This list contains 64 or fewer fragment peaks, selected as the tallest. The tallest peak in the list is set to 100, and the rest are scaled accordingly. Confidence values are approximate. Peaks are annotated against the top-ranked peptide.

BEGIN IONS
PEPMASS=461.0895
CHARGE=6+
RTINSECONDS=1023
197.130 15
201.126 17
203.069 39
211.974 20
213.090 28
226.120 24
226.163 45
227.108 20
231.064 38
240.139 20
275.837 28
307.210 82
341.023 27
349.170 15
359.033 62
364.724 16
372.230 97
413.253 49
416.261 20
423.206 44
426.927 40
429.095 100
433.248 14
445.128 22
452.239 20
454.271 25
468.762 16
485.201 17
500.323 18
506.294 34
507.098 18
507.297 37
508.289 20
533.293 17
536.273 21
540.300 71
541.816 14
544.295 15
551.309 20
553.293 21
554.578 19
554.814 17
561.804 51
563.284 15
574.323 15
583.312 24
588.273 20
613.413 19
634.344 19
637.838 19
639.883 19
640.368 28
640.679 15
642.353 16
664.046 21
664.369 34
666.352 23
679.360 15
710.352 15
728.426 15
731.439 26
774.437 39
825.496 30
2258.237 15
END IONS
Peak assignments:
372.23	y3
500.32	y4
613.41	y5
307.21	y5²⁺
364.72	y6²⁺
825.50	y7
413.25	y7²⁺
275.84	y7³⁺
541.82	y9²⁺
639.88	y11²⁺
426.93	y11³⁺
664.05	y17³⁺
231.06	b2
468.76	y8-H2O²⁺
203.07	a2
454.27	internal EVKP
666.35	internal PVKEPD
710.35	internal PKPEEE
Best match: DDSTKPKPEEEVKPVKEPDIKPQK (prob. 90%)
Elemental formula: C121H201N31O42 | Calculated mass: 2760.4545 Da | Bonds covered: 9 of 23 | Source protein: BRO1 domain-containing protein BROX (BROX, Q5VW32) | Residues whose order the peaks leave open: S3-K7, P8-K13, P14-V15, K16-E17, P22-K24

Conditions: Species: Homo sapiens. Digested with trypsin. Recorded with HCD fragmentation (instrument: Q Exactive).